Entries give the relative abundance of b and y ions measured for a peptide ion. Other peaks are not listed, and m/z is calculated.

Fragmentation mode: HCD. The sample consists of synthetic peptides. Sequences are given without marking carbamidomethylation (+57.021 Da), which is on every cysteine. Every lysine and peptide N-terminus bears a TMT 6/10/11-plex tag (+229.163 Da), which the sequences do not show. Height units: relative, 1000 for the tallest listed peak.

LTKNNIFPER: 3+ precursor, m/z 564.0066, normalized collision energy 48
(175.1190 1000) "y1"
(304.1616 30) "y2"
(343.2543 270) "b1"
(401.2143 320) "y3"
(401.2836 170) "b3(2+)"
(444.3019 260) "b2"
(458.3050 410) "b4(2+)"
(515.3265 920) "b5(2+)"
(548.2827 190) "y4"
(571.8685 140) "b6(2+)"
(623.8589 20) "y8(2+)"
(645.4027 20) "b7(2+)"
(661.3668 80) "y5"
(674.3828 30) "y9(2+)"
(775.4097 50) "y6"
(889.4526 50) "y7"
(1029.6458 20) "b5"

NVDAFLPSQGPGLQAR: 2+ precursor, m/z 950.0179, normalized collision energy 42
(175.1190 310) "y1"
(246.1561 70) "y2"
(344.2131 730) "b1"
(374.2146 50) "y3"
(443.2816 200) "b2"
(487.2987 30) "y4"
(544.3202 10) "y5"
(558.3085 1000) "b3"
(629.3456 520) "b4"
(641.3729 100) "y6"
(698.3944 120) "y7"
(776.4140 410) "b5"
(826.4530 20) "y8"
(889.4981 170) "b6"
(913.4850 40) "y9"
(1010.5378 290) "y10"
(1073.5829 10) "b8"
(1123.6218 60) "y11"
(1270.6902 40) "y12"
(1341.7274 170) "y13"
(1456.7543 30) "y14"
(1555.8228 10) "y15"

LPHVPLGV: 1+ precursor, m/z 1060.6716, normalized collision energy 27
(343.2543 140) "b1"
(385.2445 70) "y4"
(440.3070 20) "b2"
(484.3130 40) "y5"
(577.3660 210) "b3"
(621.3719 10) "y6"
(676.4344 1000) "b4"
(718.4246 340) "y7"
(773.4871 10) "b5"
(886.5712 40) "b6"
(943.5927 40) "b7"

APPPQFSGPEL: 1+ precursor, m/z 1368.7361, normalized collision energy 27
(301.2073 30) "b1"
(398.2601 20) "b2"
(720.4242 20) "b5"
(867.4926 40) "b6"
(874.4305 60) "y8"
(954.5247 30) "b7"
(971.4833 110) "y9"
(1011.5461 30) "b8"
(1068.5360 1000) "y10"
(1237.6415 10) "b10"

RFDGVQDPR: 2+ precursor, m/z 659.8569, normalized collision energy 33
(175.1190 80) "y1"
(272.1717 1000) "y2"
(386.2713 20) "b1"
(524.2747 30) "b7(2+)"
(648.3667 80) "b3"
(671.3471 20) "y6"
(932.5151 10) "b6"
(1047.5421 660) "b7"

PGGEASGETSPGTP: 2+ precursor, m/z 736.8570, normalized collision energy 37
(116.0706 811) "y1"
(217.1183 276) "y2"
(274.1397 86) "y3"
(371.1925 414) "y4"
(384.2444 86) "b2"
(441.2659 69) "b3"
(458.2245 34) "y5"
(570.3085 448) "b4"
(641.3456 483) "b5"
(728.3776 517) "b6"
(785.3991 448) "b7"
(914.4417 879) "b8"
(1015.4894 689) "b9"
(1102.5214 1000) "b10"
(1256.5956 86) "b12"
(1357.6433 52) "b13"

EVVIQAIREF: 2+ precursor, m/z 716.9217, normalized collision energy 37
(166.0863 40) "y1"
(359.2128 690) "b1"
(382.2085 30) "y6(2+)"
(451.2299 90) "y3"
(458.2812 530) "b2"
(557.3496 1000) "b3"
(564.3140 70) "y4"
(569.8609 460) "b8(2+)"
(634.3822 210) "b9(2+)"
(635.3511 140) "y5"
(670.4337 710) "b4"
(763.4097 230) "y6"
(798.4922 620) "b5"
(869.5294 750) "b6"
(876.4938 410) "y7"
(975.5622 480) "y8"
(982.6135 170) "b7"
(1074.6306 640) "y9"

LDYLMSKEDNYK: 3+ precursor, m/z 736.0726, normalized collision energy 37
(343.2543 305) "b1"
(376.2757 610) "y1"
(458.2812 1000) "b2"
(539.3391 186) "y2"
(621.3445 305) "b3"
(627.8583 85) "y6(2+)"
(653.3820 678) "y3"
(655.3831 136) "b7(2+)"
(671.3744 237) "y7(2+)"
(719.9044 136) "b8(2+)"
(734.4286 322) "b4"
(736.8946 220) "y8(2+)"
(768.4089 237) "y4"
(777.4179 695) "b9(2+)"
(793.4366 186) "y9(2+)"
(834.4394 254) "b10(2+)"
(865.4691 186) "b5"
(874.9683 508) "y10(2+)"
(897.4515 186) "y5"
(915.9711 68) "b11(2+)"
(932.4818 322) "y11(2+)"
(952.5011 85) "b6"
(1254.7095 34) "y6"
(1341.7415 68) "y7"
(1472.7820 34) "y8"

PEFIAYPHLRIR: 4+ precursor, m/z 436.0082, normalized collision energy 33
(175.1190 80) "y1"
(264.5048 20) "y6(3+)"
(288.2030 20) "y2"
(347.7272 70) "y5(2+)"
(396.2536 630) "y6(2+)"
(456.2656 530) "b2"
(477.7852 260) "y7(2+)"
(513.3038 1000) "y8(2+)"
(569.8458 170) "y9(2+)"
(603.3340 540) "b3"
(643.3800 20) "y10(2+)"
(694.4471 20) "y5"
(716.4180 60) "b4"
(787.4551 40) "b5"
(791.4999 30) "y6"